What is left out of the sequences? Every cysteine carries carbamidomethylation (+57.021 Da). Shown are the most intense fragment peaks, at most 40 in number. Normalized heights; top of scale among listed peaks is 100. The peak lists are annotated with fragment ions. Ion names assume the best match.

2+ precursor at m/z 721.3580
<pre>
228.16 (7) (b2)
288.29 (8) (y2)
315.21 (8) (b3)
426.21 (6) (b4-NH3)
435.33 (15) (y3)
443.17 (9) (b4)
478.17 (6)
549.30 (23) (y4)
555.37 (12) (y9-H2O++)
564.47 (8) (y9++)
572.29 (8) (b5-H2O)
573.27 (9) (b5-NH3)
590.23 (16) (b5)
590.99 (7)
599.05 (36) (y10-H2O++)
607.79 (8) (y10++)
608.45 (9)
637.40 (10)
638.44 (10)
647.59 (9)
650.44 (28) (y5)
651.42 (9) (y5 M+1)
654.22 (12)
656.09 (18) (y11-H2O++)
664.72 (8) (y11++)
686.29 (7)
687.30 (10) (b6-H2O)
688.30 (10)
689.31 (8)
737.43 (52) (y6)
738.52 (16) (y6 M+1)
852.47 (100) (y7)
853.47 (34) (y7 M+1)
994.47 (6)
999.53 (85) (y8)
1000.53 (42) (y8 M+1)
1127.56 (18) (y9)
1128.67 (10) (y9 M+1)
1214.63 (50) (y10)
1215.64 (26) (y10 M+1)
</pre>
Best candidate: INSQFDSTNFLR
Probability: 99%
Modifications: none | Molecular formula: C63H96N18O21 | Mass error: +1.2 ppm | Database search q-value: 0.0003 | Protein: DNA ligase (ligA, Q601T8) | Position in protein: 247-258 | Order not fixed by the main ion series: L11-R12

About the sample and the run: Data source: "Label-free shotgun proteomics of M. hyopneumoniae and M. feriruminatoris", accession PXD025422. The study's record names Mesomycoplasma hyopneumoniae 232 and Mycoplasma feriruminatoris. The sample: strain: 232; material: cells; medium: Hayflick medium without glucose with 0.5% sodium pyruvate; time: 48 h growth. Protease for the digest: trypsin. Instrument used: LTQ Orbitrap Velos. Fragmentation used: CID. MS2 resolution: low (0.5 m/z tolerance).